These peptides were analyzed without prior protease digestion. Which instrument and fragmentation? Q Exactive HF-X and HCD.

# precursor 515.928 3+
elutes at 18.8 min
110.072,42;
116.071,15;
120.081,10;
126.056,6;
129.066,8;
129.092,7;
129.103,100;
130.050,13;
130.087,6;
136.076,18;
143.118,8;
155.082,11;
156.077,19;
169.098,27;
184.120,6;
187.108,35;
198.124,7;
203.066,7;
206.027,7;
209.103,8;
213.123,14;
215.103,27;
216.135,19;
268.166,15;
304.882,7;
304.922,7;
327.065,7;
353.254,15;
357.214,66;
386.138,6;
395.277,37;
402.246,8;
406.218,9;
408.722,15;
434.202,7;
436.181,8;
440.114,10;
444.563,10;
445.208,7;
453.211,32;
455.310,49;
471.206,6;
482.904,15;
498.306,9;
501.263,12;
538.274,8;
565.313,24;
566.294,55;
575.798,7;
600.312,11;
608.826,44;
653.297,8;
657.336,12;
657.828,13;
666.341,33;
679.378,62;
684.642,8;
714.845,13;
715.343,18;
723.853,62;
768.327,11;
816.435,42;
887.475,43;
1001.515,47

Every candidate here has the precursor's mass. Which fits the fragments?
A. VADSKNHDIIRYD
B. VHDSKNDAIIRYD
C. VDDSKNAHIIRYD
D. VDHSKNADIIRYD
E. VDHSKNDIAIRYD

C, peptide VDDSKNAHIIRYD. The counts of b and y ions that match are 6 for A, 5 for B, 14 for C, 7 for D and 5 for E.

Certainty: almost certain, 99%
Fragment ions: 679.378 [y5]; 723.853 [y12²⁺]; 566.294 [y4]; 1001.515 [y8]; 608.826 [y10²⁺]; 887.475 [y7]; 110.072 [imm(H)]; 816.435 [y6]; 187.108 [a2]; 666.341 [y11²⁺]; 453.211 [y3]; 215.103 [b2]; 565.313 [y9²⁺]; 216.135 [internal SK]; 136.076 [imm(Y)]; 715.343 [y12-NH3²⁺]; 408.722 [y6²⁺]; 482.904 [y12³⁺]; 657.828 [y11-NH3²⁺]; 714.845 [y12-H2O²⁺]; 657.336 [y11-H2O²⁺]; 501.263 [y8²⁺]; 600.312 [y10-NH3²⁺]; 444.563 [y11³⁺]; 406.218 [y10³⁺]; 209.103 [internal AH]; 436.181 [y3-NH3]; 203.066 [internal DS]; 434.202 [b8²⁺]; 198.124 [internal SK-H2O]; 445.208 [internal DSKN]